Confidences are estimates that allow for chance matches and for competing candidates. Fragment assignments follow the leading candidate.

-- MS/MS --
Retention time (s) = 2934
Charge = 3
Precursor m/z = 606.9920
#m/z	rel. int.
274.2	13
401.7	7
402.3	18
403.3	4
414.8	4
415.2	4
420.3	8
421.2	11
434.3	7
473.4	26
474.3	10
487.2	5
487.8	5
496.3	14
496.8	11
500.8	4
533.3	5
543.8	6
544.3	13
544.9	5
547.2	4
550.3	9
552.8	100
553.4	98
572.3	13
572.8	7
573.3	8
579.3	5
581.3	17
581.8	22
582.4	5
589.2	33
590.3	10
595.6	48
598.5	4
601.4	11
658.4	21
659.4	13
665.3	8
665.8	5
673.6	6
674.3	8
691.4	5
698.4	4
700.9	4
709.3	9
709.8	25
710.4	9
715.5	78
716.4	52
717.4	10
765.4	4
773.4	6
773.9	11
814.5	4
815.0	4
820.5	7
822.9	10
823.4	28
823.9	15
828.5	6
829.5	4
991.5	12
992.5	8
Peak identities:
274.2  y(2)
402.3  y(3)
403.3  y(3) isotope
414.8  y(8) 2+
434.3  b(1)
473.4  y(4)
474.3  y(4) isotope
496.3  b(7) 2+
533.3  b(2)
543.8  b(8)-H2O 2+
552.8  b(8) 2+
572.3  b(3)-H2O or b(9)-H2O 2+
581.3  b(9) 2+
601.4  y(5)
658.4  y(6)
691.4  b(4)
698.4  y(7)-NH3
709.3  b(12) 2+
715.5  y(7)
773.4  b(13) 2+
820.5  b(5)
822.9  b(14) 2+
828.5  y(8)
829.5  y(8) isotope
991.5  b(7)
992.5  b(7) isotope
Ranked matches: {"[TMTpro]-EVGTEGNLGGQAQVR": 0.99}
Modified residues: a TMTpro tag on the N-terminus | Precursor mass error: -0.8 ppm | Explained intensity: 44% | Cleavages seen: 12 of 14 | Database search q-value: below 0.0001 | Protein's organism: Streptomyces formicae

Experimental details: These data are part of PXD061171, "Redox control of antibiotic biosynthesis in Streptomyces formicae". Material from Streptomyces formicae was analysed. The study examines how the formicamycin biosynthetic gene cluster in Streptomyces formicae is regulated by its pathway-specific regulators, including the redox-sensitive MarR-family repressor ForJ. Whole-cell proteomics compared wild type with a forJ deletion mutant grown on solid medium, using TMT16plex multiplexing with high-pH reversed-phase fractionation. Sample details: material: whole-cell biomass; medium: SFM agar; time: 5 days growth. The digesting enzyme was trypsin. The peptide ions were fragmented by CID; the mass spectrometer was Orbitrap Eclipse. Fragment masses are of low resolution, good to about 0.5 m/z.